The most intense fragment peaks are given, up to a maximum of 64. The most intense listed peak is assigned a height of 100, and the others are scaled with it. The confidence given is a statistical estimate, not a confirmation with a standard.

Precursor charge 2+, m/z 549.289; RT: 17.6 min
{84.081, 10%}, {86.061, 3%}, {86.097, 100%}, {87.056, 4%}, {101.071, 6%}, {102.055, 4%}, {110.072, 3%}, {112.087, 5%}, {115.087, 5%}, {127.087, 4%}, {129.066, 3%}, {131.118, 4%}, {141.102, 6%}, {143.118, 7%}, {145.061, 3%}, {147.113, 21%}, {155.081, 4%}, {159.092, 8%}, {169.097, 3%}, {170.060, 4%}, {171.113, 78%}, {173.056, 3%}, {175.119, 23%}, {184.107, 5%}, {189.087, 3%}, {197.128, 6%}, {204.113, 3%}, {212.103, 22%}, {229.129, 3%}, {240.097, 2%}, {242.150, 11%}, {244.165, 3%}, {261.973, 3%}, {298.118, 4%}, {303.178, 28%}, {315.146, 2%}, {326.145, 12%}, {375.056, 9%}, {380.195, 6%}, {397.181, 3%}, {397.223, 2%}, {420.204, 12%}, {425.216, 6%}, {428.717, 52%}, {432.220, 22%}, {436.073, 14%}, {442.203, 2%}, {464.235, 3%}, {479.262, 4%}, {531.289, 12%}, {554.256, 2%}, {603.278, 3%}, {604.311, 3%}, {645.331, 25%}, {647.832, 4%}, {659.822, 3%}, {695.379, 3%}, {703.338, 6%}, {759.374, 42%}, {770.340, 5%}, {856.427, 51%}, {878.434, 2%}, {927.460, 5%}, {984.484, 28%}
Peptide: IGAPNNVEQR
Confidence: firm, 99%
Modified residues: none; Molecular formula: C45H76N16O16; Calculated monoisotopic mass: 1096.5625 Da; Intensity explained: 78%; Cleavages seen: 9 of 9; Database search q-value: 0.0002; Observed mass: 1096.563 Da; Residues whose order the peaks leave open: none
Ions assigned:
* 86.097 = immonium L/I
* 171.113 = b2
* 428.717 = y7^2
* 856.427 = y7
* 759.374 = y6
* 984.484 = y9
* 303.178 = y2
* 645.331 = y5
* 175.119 = y1
* 432.220 = y3
* 212.103 = internal PN
* 531.289 = y4
* 420.204 = y7-NH3^2
* 326.145 = internal PNN
* 242.150 = b3
* 143.118 = a2
* 380.195 = y6^2
* 425.216 = internal PNNV
* 141.102 = internal AP-CO
* 101.071 = immonium Q
* 184.107 = internal PN-CO
* 112.087 = immonium R-NH3
* 927.460 = y8
* 87.056 = immonium N
* 102.055 = immonium E
* 129.066 = internal GA
* 464.235 = y8^2
* 169.097 = internal AP
* 397.181 = internal APNN
* 554.256 = internal PNNVE

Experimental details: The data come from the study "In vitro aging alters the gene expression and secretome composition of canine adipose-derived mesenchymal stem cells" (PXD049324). This sample is of Canis lupus familiaris origin. Digestion of the proteins employed trypsin. Measured on Q Exactive Plus.